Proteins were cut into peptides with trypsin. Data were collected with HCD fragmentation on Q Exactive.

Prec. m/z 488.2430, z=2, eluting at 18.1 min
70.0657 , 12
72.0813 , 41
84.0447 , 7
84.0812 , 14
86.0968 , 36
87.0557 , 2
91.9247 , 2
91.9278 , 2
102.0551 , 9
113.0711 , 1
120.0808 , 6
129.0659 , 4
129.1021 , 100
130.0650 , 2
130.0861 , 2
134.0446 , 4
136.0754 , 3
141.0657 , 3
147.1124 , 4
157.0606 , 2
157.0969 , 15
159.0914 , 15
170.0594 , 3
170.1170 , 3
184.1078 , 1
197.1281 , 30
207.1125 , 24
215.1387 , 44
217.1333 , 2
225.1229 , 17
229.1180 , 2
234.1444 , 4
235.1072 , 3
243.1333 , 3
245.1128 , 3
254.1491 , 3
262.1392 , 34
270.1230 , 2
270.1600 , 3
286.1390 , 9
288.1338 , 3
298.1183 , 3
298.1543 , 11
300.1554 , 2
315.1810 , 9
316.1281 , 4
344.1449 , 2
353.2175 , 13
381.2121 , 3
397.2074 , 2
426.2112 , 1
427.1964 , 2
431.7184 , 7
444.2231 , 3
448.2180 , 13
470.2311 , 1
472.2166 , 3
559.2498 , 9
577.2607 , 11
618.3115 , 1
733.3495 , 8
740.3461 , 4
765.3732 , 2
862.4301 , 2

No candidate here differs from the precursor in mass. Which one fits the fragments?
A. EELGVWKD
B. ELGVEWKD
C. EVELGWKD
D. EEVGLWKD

B, ELGVEWKD. A count of matched b and y ions gives 3 for A, 7 for B, 4 for C and 3 for D.

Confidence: 99%
Assignments:
internal-GV-CO	129.1021
a2	215.1387
imm. V	72.0813
imm. L/I	86.0968
y2	262.1392
b2-H2O	225.1229
internal-GV	157.0969
imm. W	159.0914
imm. K-NH3	84.0812
y3	448.2180
y4	577.2607
a1	102.0551
internal-WK	315.1810
y4-H2O	559.2498
internal-GVE	286.1390
y6	733.3495
imm. E-H2O	84.0447
y1	134.0446
internal-EW	316.1281
b2	243.1333
internal-EW-CO	288.1338
b4-H2O	381.2121
internal-EW-H2O	298.1183
y2-NH3	245.1128
internal-EWK	444.2231
internal-GVEW	472.2166
internal-VE	229.1180
b3	300.1554
internal-EWK-H2O	426.2112